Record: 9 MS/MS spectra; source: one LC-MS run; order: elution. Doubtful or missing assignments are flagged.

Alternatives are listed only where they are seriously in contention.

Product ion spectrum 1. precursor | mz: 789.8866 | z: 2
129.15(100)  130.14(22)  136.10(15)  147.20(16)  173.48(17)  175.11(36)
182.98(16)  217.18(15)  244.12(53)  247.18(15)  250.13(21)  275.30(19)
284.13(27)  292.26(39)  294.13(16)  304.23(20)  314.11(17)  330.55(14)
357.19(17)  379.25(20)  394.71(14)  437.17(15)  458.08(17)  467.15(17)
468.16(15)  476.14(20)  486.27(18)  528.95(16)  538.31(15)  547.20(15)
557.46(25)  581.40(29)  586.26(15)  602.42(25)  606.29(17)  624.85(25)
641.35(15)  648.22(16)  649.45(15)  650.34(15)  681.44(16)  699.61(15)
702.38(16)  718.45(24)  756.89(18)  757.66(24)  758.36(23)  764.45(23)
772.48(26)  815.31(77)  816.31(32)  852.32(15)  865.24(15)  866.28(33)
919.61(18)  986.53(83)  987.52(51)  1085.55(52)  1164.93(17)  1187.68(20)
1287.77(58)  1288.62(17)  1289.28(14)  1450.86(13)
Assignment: unknown

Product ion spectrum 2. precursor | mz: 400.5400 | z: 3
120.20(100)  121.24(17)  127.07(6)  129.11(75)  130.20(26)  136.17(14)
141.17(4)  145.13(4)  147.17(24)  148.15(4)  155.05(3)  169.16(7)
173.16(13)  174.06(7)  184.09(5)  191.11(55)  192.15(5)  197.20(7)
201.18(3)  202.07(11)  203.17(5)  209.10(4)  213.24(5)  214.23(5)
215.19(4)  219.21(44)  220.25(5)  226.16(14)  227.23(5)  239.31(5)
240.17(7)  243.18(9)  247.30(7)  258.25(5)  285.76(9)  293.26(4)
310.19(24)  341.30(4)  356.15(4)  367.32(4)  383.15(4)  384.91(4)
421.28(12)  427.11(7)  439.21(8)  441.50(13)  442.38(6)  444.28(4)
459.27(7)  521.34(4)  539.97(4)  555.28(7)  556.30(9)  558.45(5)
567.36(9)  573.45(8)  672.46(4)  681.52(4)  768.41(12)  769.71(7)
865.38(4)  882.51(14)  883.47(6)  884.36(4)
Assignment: no reliable match

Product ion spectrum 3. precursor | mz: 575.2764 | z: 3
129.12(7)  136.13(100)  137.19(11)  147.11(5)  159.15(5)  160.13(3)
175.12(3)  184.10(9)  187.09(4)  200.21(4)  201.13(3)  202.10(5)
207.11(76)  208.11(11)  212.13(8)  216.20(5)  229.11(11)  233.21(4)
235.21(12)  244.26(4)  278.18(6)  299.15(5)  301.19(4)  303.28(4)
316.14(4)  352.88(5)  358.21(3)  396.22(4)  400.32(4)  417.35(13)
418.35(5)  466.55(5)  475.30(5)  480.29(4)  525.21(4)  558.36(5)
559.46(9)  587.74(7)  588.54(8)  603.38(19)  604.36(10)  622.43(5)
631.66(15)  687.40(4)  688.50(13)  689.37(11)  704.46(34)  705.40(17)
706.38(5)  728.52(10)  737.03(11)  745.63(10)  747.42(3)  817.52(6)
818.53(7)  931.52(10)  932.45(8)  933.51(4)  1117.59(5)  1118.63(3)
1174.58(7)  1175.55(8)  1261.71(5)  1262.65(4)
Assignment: unidentified

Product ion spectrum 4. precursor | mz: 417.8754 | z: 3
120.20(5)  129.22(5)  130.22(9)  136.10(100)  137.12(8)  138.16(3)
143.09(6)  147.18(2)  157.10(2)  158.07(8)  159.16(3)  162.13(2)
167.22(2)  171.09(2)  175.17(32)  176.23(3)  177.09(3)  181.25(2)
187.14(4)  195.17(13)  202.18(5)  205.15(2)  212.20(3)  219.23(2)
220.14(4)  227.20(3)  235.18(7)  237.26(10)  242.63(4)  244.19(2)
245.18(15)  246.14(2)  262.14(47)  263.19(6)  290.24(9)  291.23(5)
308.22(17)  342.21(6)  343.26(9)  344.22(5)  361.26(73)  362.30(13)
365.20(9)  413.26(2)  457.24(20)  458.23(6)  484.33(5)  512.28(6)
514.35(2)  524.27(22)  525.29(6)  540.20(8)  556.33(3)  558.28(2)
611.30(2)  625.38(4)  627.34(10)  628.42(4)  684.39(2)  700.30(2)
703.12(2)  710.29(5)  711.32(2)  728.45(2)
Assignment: none found

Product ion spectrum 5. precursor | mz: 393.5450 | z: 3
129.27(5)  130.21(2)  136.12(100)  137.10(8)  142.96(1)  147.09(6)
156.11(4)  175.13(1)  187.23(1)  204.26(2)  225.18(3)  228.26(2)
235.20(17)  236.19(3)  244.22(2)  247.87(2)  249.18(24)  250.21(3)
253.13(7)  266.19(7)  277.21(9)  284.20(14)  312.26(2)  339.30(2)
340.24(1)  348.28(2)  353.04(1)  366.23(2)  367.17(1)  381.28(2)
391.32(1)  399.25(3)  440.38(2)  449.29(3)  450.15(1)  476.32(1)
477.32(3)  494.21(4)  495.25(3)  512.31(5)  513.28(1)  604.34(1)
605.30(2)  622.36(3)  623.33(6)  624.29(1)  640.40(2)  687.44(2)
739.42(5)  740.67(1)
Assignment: unknown

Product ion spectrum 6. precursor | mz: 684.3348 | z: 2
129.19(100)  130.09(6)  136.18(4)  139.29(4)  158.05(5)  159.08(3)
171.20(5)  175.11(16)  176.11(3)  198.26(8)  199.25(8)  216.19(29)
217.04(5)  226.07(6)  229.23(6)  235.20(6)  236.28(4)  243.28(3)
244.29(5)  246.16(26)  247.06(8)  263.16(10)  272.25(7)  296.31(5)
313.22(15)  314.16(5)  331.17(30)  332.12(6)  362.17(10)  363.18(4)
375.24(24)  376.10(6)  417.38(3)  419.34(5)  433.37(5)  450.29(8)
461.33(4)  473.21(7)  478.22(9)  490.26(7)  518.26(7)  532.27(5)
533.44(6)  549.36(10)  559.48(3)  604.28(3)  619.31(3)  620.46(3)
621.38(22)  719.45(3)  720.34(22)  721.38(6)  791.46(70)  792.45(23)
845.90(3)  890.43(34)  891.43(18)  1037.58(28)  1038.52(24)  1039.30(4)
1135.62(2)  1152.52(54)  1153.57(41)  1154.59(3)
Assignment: unassigned

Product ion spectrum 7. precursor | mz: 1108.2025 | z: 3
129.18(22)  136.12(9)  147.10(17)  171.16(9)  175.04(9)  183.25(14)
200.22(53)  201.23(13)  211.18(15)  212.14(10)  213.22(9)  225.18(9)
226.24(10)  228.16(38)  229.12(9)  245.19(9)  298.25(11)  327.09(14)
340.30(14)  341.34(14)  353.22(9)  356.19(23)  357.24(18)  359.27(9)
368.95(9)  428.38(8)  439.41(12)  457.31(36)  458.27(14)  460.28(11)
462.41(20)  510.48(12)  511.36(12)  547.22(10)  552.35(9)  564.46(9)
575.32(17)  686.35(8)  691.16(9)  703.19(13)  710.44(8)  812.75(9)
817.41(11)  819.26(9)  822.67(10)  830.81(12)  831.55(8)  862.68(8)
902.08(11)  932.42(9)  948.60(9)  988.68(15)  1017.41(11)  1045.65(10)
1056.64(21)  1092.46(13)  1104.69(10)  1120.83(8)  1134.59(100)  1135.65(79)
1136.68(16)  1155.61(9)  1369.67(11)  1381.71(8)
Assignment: not identified

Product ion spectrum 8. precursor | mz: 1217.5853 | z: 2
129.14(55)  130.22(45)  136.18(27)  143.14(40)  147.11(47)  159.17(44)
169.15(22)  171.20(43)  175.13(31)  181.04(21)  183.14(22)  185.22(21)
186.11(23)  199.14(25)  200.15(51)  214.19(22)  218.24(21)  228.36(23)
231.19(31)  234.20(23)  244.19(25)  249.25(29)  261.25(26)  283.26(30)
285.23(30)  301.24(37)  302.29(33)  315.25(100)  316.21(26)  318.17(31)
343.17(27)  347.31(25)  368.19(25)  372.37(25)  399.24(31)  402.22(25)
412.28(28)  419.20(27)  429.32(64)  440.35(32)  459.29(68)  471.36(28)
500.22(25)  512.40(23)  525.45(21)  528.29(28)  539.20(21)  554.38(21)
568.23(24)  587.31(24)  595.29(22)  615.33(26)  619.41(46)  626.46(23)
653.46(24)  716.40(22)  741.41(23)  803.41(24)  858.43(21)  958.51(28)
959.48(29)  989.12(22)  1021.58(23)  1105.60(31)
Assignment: no reliable match

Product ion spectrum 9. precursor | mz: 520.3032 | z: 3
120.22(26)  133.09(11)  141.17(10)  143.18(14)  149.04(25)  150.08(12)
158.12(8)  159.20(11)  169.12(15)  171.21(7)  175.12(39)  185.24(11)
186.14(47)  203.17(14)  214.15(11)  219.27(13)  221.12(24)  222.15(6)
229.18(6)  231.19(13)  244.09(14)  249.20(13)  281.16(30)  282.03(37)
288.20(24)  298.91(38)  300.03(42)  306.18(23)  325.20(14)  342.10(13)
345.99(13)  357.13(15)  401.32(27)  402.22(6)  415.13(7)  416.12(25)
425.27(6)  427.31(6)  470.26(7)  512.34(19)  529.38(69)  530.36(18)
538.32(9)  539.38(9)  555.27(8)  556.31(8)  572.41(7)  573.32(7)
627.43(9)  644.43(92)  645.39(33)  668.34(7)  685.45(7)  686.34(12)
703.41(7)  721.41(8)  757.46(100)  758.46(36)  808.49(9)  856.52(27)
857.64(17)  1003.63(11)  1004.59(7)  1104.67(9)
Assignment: unidentified

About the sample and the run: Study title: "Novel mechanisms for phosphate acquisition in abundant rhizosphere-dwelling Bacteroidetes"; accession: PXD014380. The origin of the sample is Flavobacterium sp. 316. Sample conditions: strain: DSM2064 (UW101); treatment: phosphate replete; dose: 1.4 mM KH2PO4; medium: Minimal A medium with glucose. The proteins were cleaved with trypsin. For these measurements the instrument was Orbitrap Fusion ETD. Fragment tolerance: 0.5 m/z.